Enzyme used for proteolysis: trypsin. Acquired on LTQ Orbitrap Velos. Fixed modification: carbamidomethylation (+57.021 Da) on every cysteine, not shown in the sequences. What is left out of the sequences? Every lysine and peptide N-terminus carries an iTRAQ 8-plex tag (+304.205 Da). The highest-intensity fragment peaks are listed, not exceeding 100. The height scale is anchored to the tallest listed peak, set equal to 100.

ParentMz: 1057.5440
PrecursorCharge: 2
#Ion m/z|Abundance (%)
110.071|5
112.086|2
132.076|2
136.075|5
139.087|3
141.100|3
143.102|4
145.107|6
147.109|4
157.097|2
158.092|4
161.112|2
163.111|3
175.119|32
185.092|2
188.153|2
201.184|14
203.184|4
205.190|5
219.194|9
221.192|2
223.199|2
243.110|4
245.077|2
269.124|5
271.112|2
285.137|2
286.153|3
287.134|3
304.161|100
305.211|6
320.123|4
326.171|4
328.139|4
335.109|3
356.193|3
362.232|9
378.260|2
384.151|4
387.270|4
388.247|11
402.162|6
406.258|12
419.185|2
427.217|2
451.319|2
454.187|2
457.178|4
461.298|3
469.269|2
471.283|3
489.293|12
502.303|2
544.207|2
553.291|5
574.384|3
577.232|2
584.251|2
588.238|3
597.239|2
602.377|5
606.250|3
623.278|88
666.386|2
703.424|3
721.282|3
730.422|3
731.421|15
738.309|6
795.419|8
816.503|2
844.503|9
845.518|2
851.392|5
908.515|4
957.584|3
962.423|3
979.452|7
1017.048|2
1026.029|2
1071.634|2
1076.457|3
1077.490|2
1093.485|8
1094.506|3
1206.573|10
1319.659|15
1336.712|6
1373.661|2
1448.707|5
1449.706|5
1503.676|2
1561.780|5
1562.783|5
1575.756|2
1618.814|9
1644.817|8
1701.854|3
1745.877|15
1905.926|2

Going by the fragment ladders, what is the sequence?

The precursor appears at m/z 1057.5440 with charge 2+; its neutral mass is 2113.073 Da.

Reading from the C-terminal end, the y series starts at water plus a proton (19.018):
y1 175.119: +156.101 = R
y2 304.161: +129.042 = E
y3 419.185: +115.024 = D
y5 623.278: +204.093 = tentatively F + G, order unknown
y6 738.309: +115.031 = D
y7 851.392: +113.083 = L/I
y8 979.452: +128.060 = Q
y9 1093.485: +114.033 = N
y10 1206.573: +113.088 = L/I
y11 1319.659: +113.086 = L/I
y12 1448.707: +129.048 = E
y13 1561.780: +113.073 = L/I
MH+ - last y ion: 552.30 = tentatively M(+15.99) + T, after taking off the terminal +304.21, order unknown

Series: b; read from: N-terminus; start: a proton (1.007):
b1 406.258: +405.251 = T with the terminal +304.21
b2 553.291: +147.033 = M(+15.99)
b3 666.386: +113.095 = L/I
b4 795.419: +129.033 = E
b5 908.515: +113.096 = L/I

These steps get as far as TM(ox)LELLNQLD<204.093>DER, leaving the gaps open. Leu and Ile weigh the same, so both are written L.

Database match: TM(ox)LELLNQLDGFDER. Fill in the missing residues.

Gap 204.093 -> GF (204.090)
Total: 2113.067 Da calculated, 2113.073 Da from the precursor.

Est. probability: 99%
Peak assignments: 175.119 is y1, 304.161 is y2, 419.185 is y3, 623.278 is y5, 738.309 is y6, 851.392 is y7, 979.452 is y8, 1093.485 is y9, 1206.573 is y10, 1319.659 is y11, 1448.707 is y12, 1561.780 is y13, 406.258 is b1, 553.291 is b2, 666.386 is b3, 795.419 is b4, 908.515 is b5, 158.092 is y1-NH3, 286.153 is y2-H2O, 287.134 is y2-NH3, 402.162 is y3-NH3, 606.250 is y5-NH3, 721.282 is y6-NH3, 962.423 is y8-NH3, 1076.457 is y9-NH3, 1644.817 is y14-CH4SO, 602.377 is b3-CH4SO, 731.421 is b4-CH4SO, 844.503 is b5-CH4SO, 1071.634 is b7-CH4SO, 378.260 is a1, 243.110 is int(NQ), 245.077 is int(DE), 320.123 is int(DGF), 356.193 is int(LNQ), 112.086 is R-NH3 immonium, 305.211 is whole tag, 1449.706 is y12 isotope, 1562.783 is y13 isotope